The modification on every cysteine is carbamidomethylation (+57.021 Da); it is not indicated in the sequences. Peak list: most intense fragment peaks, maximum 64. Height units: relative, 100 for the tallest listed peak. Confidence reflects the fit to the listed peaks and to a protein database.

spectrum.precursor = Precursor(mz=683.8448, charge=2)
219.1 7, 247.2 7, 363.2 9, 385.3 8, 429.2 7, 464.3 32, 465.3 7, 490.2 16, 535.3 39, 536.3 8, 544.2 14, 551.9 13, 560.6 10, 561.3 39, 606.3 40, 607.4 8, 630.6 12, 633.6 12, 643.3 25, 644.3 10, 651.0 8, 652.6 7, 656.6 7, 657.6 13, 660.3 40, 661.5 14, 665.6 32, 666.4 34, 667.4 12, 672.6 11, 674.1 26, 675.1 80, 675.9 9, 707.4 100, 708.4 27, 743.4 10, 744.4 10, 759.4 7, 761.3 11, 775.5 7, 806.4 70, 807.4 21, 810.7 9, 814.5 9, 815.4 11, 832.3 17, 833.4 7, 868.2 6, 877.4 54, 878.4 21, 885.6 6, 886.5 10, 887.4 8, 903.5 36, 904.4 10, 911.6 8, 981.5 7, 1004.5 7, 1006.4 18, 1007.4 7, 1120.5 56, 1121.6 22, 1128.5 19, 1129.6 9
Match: VFNEAVTAATTDK
P(correct): 0.99
Mass error: -1.9 ppm
Order not shown by the fragments: V1-F2, T11-K13
Assigned peaks: 219.1 is a2, 247.2 is b2, 363.2 is y3, 464.3 is y4, 465.3 is y4 isotope, 490.2 is b4, 535.3 is y5, 536.3 is y5 isotope, 544.2 is b5-NH3, 551.9 is y11-H2O 2+, 561.3 is b5, 606.3 is y6, 607.4 is y6 isotope, 643.3 is b6-NH3, 644.3 is b6-NH3 isotope, 660.3 is b6, 661.5 is b6 isotope, 675.1 is parent-H2O 2+, 707.4 is y7, 708.4 is y7 isotope, 743.4 is b7-H2O, 761.3 is b7, 806.4 is y8, 807.4 is y8 isotope, 814.5 is b8-H2O, 815.4 is b8-NH3, 832.3 is b8, 833.4 is b8 isotope, 877.4 is y9, 878.4 is y9 isotope, 886.5 is b9-NH3, 903.5 is b9, 904.4 is b9 isotope, 1004.5 is b10, 1006.4 is y10, 1007.4 is y10 isotope, 1120.5 is y11, 1121.6 is y11 isotope

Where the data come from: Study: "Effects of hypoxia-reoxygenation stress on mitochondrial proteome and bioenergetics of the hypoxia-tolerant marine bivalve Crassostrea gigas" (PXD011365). The biological source of the sample is Magallana gigas. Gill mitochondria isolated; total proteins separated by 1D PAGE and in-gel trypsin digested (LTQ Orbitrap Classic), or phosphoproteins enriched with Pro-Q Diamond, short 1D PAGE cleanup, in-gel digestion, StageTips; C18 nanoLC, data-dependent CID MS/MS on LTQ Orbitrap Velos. Sample conditions: material: gill mitochondria; extract: phosphoprotein-enriched mitochondrial proteins. For digestion, trypsin was used. Fragment m/z values are accurate only to about 0.5.